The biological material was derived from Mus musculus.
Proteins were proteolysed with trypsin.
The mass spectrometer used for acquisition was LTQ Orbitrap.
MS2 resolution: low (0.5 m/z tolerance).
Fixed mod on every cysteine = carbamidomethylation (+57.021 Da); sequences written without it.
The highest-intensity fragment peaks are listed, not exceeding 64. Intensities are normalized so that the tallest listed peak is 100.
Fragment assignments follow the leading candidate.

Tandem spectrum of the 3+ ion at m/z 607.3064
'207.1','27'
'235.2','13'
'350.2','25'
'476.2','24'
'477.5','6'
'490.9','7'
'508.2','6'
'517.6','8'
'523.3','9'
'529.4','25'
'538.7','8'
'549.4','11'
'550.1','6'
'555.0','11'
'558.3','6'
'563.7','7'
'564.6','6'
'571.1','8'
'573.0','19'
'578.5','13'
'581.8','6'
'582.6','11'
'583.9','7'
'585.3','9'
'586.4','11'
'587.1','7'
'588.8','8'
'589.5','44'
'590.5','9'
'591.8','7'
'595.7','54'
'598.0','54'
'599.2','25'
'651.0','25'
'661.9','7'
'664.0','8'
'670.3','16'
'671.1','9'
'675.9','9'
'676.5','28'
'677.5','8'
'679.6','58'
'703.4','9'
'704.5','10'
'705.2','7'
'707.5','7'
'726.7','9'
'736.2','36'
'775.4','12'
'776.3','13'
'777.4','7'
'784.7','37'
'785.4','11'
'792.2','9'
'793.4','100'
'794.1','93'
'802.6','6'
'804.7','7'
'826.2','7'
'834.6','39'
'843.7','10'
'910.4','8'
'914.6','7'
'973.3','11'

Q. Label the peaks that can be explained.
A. y4 476.2; y5 589.5; y6 676.5; y7 804.7; y11^2 538.7; y12^2 582.6; y13^2 651.0; y14^2 679.6; y15^2 736.2; y16^2 793.4; y17^3 578.5; b2 235.2; b3 350.2; b12^2 573.0; b17^2 834.6; b14-H2O^2 664.0; b15-H2O^2 707.5; a2 207.1; y5 iso1 590.5; y6 iso1 677.5

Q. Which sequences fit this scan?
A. SFDLGHSGGTGQSISVHK[Label:13C(6)]
Confidence: 0.99

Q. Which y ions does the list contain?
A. y4, y5, y6, y7, y11, y12, y13, y14, y15, y16 and y17.

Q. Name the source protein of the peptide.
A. Cytospin-B (Specc1, Q5SXY1), residues 826 to 843.

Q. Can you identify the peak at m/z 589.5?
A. The ion y5 accounts for m/z 589.5: the last 5 residues (ISVHK), charge 1+.